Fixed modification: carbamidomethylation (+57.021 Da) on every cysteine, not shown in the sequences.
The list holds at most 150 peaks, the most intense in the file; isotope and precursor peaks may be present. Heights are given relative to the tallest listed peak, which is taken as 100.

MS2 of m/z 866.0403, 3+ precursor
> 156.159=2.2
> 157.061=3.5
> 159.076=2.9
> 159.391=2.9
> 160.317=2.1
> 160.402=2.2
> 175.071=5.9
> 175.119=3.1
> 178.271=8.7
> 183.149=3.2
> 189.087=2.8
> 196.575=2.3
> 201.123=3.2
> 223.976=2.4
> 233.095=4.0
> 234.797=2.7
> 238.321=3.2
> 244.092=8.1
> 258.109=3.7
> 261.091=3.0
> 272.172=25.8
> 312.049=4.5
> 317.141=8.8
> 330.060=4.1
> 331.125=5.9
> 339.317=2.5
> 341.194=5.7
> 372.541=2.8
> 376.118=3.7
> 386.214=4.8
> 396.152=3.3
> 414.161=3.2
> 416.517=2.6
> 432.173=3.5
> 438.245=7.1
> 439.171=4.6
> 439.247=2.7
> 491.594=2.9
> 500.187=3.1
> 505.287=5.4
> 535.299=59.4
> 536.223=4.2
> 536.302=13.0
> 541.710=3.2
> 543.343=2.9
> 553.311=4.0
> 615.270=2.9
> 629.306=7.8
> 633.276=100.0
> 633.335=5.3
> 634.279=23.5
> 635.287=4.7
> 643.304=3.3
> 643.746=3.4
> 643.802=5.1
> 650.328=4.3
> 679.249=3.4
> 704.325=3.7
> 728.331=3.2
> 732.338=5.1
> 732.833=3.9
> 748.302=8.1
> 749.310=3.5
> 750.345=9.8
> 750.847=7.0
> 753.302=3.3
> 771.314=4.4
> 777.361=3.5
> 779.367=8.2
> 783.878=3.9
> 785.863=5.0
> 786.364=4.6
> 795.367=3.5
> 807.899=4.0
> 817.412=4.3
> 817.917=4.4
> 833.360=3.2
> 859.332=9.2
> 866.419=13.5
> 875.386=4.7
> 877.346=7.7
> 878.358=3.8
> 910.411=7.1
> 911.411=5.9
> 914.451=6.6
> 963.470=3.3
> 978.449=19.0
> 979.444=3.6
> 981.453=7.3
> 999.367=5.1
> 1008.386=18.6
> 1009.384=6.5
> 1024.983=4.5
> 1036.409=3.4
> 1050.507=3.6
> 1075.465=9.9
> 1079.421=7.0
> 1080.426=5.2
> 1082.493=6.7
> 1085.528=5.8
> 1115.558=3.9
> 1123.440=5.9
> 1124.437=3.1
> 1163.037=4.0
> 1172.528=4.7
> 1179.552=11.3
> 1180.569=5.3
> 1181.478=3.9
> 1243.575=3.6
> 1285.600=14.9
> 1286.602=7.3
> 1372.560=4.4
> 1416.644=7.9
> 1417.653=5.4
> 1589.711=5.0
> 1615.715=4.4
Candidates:
1) SSSSTSLNSHSPLMTAMEDPPS[Phospho]PR | 0.99
Monoisotopic mass: 2595.0982 Da
Matched intensity: 64%
Measured neutral mass: 2595.099 Da
Order not fixed by the main ion series: S3-S11
Ion assignments: 157.061 b2-H2O, 175.071 b2, 175.119 y1, 189.087 int ST, 201.123 int SL, 233.095 int MT, 244.092 b3-H2O, 261.091 int ME, 272.172 y2, 317.141 y5^2, 331.125 b4-H2O, 341.194 y3-H3PO4, 376.118 int MED, 432.173 b5-H2O, 438.245 y4-H3PO4, 439.171 y3, 439.247 y4-H3PO4 13C, 535.299 y5-H3PO4, 536.223 y4, 536.302 y5-H3PO4 13C, 615.270 y5-H2O, 633.276 y5, 634.279 y5 13C, 635.287 y5 13C2, 643.304 b13^2, 643.802 b13^2 13C, 650.328 y6-H3PO4, 748.302 y6, 749.310 y6 13C, 750.345 b15-H2O^2, 750.847 b15-H2O^2 13C, 779.367 y7-H3PO4, 785.863 b16-H2O^2, 786.364 b16-H2O^2 13C, 859.332 y7-H2O, 877.346 y7, 878.358 y7 13C, 910.411 y8-H3PO4, 911.411 y8-H3PO4 13C, 981.453 y9-H3PO4, 1008.386 y8, 1009.384 y8 13C, 1024.983 y19-H3PO4^2, 1075.465 b11, 1079.421 y9, 1080.426 y9 13C, 1082.493 y10-H3PO4, 1172.528 b12, 1285.600 b13, 1286.602 b13 13C, 1416.644 b14, 1417.653 b14 13C

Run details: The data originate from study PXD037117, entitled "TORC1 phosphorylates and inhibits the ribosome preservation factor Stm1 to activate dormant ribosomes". Species in the dataset: Saccharomyces cerevisiae and Homo sapiens. Experimental condition: extract: phosphopeptides (Fe(III)-IMAC enrichment). Instrument | Orbitrap Fusion Lumos.